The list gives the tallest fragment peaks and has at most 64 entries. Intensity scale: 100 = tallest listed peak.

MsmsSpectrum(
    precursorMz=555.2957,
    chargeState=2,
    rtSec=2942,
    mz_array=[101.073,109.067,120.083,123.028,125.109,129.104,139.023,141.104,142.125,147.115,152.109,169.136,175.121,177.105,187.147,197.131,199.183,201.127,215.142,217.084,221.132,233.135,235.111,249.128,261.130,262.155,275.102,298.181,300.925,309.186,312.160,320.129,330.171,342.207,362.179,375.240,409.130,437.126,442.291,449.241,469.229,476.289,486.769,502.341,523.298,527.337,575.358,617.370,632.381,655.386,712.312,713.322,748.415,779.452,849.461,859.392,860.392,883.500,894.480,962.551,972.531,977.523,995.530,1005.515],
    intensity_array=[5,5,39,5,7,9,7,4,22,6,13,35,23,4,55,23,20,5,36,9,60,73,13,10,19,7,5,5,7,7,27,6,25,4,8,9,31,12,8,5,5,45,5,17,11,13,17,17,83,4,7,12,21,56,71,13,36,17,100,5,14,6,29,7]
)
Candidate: M[Oxidation]ITMDTIIR (99%)
Molecular formula: C46H84N12O15S2; Intensity explained: 23%; Measured neutral mass: 1108.577 Da
Interpreted peaks: y1 at 175.121 | y4 at 502.341 | y5 at 617.370 | y5^2+ at 309.186 | y6 at 748.415 | y7 at 849.461 | y8 at 962.551 | b2 at 261.130 | b3 at 362.179 | b2-CH4SO at 197.131 | b3-CH4SO at 298.181 | a2 at 233.135 | precursor-CH4SO^2+ at 523.298
Probable second peptide in the scan: LTDFGVTLSR, 2+, precursor 554.81. Ions: b2 at 215.142 | y2 at 262.155 | b3 at 330.171 | y3 at 375.240 | y4 at 476.289 | y5 at 575.358 | y6 at 632.381 | y7 at 779.452 | y8 at 894.480 | y9 at 995.530

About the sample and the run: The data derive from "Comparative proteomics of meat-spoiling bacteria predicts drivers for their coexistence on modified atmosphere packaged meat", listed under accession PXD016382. Sample details: material: bacterial cells; medium: meat simulation medium; time: exponential growth phase. Digest: trypsin. For these measurements the instrument was Q Exactive HF-X and fragmentation was done by HCD.